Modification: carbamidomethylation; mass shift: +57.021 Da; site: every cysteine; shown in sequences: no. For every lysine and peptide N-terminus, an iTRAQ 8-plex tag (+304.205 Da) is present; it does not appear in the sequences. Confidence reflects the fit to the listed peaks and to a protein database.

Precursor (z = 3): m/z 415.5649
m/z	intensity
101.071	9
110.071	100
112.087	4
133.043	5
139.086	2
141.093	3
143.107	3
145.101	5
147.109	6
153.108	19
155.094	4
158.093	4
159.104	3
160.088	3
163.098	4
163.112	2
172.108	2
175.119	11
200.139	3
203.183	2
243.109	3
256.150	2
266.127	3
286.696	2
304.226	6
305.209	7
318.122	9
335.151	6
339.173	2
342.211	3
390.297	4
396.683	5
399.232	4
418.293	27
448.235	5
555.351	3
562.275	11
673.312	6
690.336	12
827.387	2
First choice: LHQNICR (confidence 99%)
PTMs: only the fixed ones
Molecular formula: C45[13C]7H89N18[15N]O14S
Explained intensity: 73%
Backbone bonds with an ion: 6 of 6
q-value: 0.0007
Annotated peaks:
101.071	9	Q immonium
110.071	100	H immonium
112.087	4	R-NH3 immonium
133.043	5	C(cam) immonium
139.086	2	?
141.093	3	?
143.107	3	?
145.101	5	?
147.109	6	?
153.108	19	?
155.094	4	?
158.093	4	y1-NH3
159.104	3	?
160.088	3	?
163.098	4	?
163.112	2	?
172.108	2	?
175.119	11	y1
200.139	3	?
203.183	2	?
243.109	3	int(QN)
256.150	2	?
266.127	3	int(HQ)
286.696	2	?
304.226	6	?
305.209	7	?
318.122	9	y2-NH3
335.151	6	y2
339.173	2	?
342.211	3	b3++
390.297	4	a1
396.683	5	?
399.232	4	b4++
418.293	27	b1
448.235	5	y3
555.351	3	b2
562.275	11	y4
673.312	6	y5-NH3
690.336	12	y5
827.387	2	y6

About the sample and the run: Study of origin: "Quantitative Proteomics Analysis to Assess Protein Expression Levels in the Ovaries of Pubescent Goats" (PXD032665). The sample was obtained from Capra hircus. Recorded for this sample: strain: Anhui white goat; material: ovary; itraq mix: prepubertal and pubertal ovaries. The digestion used trypsin. The data come from Q Exactive HF.